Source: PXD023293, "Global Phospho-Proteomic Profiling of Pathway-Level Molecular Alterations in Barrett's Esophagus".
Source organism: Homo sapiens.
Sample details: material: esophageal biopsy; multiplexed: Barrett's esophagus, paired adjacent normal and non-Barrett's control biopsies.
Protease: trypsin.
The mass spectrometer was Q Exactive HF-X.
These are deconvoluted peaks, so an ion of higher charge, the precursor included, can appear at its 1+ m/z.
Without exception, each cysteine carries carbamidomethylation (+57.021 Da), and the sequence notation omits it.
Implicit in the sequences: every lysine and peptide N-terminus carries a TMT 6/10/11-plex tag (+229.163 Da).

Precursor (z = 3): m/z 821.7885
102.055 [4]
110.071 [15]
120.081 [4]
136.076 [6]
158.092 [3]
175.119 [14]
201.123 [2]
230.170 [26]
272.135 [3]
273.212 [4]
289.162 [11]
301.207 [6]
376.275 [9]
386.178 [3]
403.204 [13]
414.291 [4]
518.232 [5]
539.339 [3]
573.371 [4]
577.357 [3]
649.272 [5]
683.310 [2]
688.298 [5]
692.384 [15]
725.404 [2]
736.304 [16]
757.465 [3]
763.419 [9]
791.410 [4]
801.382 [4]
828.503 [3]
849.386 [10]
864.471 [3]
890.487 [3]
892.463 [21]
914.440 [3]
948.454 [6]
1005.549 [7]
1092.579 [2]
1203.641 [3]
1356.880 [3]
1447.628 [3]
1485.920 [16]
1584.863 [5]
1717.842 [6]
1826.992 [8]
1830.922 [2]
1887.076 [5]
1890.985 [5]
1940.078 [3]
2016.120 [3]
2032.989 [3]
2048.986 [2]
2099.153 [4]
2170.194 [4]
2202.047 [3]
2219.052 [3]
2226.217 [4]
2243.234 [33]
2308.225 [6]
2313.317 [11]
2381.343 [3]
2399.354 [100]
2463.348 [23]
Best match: AM[Oxidation]EGAGTDEKALIEILATR
Conf.: 90%
Mods: oxidation on M2
Theoretical neutral mass: 2462.3456 Da
Precursor error: -0.8 ppm
Bonds covered: 7 of 18
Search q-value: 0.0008
Protein: Annexin A6 (ANXA6, P08133)
Position in protein: 447-465
Species: Homo sapiens
Neutral mass: 2462.344 Da
Stretches of unproven order: G4-D8, K10-E14, I15-T18
Peaks accounted for: {"E immonium": 102.055, "y1-NH3": 158.092, "y1": 175.119, "cleaved tag": 230.170, "a1": 273.212, "b1": 301.207, "y5": 573.371, "b8-CH4SO": 914.440, "y10": 1356.880, "y11": 1485.920, "b12-CH4SO": 1584.863, "b14-CH4SO": 1826.992, "y16": 1887.076, "b14": 1890.985, "b15-CH4SO": 1940.078, "y17": 2016.120, "b16-H2O": 2099.153, "b17-H2O": 2170.194, "p": 2463.348}